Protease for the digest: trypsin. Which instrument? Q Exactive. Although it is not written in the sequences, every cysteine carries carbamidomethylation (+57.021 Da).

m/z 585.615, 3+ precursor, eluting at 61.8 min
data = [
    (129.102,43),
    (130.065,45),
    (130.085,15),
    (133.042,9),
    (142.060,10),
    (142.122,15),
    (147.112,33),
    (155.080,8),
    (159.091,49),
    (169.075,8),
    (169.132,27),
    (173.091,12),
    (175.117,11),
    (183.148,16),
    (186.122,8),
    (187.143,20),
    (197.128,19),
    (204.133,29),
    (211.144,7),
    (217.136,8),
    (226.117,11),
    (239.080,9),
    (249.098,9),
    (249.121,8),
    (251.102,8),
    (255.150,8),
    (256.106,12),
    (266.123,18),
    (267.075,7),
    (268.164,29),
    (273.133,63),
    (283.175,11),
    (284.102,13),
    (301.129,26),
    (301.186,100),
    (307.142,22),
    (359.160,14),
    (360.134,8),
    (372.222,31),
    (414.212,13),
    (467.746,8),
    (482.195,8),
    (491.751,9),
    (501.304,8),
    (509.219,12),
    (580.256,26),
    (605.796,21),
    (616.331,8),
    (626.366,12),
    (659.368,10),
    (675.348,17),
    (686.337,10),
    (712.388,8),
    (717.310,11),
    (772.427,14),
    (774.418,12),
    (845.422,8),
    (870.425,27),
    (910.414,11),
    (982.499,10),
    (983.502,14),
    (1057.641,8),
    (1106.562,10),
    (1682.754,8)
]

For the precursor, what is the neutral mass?
Multiplying (m/z − 1.00728) by 3 gives a neutral mass of 1753.823 Da.

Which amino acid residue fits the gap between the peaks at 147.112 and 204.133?
Here the gap is 57.021, a match for glycine (G) with its residue mass of 57.021.

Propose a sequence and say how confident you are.
NWLMPMHQTDSLPGK
Confidence: near certain

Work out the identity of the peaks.
  129.102 y1-H2O
  130.085 y1-NH3
  147.112 y1
  159.091 W immonium
  186.122 y2-H2O
  204.133 y2
  268.164 int LPG
  273.133 a2
  283.175 y3-H2O
  284.102 b2-NH3
  301.129 b2
  301.186 y3
  414.212 b3
  482.195 int HQTD
  491.751 y9(2+)
  501.304 y5
  605.796 y11(2+)
  616.331 y6
  845.422 y8
  910.414 b7
  982.499 y9